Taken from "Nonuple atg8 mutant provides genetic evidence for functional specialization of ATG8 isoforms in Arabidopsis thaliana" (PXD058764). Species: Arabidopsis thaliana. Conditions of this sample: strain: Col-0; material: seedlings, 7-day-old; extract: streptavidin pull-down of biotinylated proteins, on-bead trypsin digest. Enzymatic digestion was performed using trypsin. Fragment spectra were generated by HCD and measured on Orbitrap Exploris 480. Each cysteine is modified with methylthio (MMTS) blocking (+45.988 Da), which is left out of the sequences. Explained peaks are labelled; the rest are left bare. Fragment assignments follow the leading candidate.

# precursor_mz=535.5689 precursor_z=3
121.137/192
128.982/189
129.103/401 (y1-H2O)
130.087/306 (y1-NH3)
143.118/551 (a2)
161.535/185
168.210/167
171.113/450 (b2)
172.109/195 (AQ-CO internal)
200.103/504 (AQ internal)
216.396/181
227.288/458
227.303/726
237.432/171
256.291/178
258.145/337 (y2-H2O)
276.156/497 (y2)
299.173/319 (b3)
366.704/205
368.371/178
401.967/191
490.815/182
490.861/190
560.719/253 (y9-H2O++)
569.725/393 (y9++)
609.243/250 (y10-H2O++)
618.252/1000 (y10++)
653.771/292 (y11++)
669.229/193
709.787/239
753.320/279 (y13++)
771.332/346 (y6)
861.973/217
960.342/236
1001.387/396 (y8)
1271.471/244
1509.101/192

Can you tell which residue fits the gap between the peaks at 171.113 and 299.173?
Subtraction gives 128.060, which matches the residue mass of glutamine (Q) (128.059).

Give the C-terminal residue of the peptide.
Lysine, i.e. K.

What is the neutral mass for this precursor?
Neutral mass = 3 × (m/z − 1.00728) = 1603.685 Da.

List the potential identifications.
VAQAPHDDHQDDEK
Assignment confidence: 99%

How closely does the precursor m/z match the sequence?
Calculated m/z: 535.5694; error: -0.9 ppm.

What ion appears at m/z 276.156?
The peak at m/z 276.156 is y2: the last 2 residues (EK), charge 1+.

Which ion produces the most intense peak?
m/z 618.252 is labelled y10++, which refers to the last 10 residues (PHDDHQDDEK), charge 2+.

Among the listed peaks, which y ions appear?
y2, y6, y8, y9, y10, y11 and y13.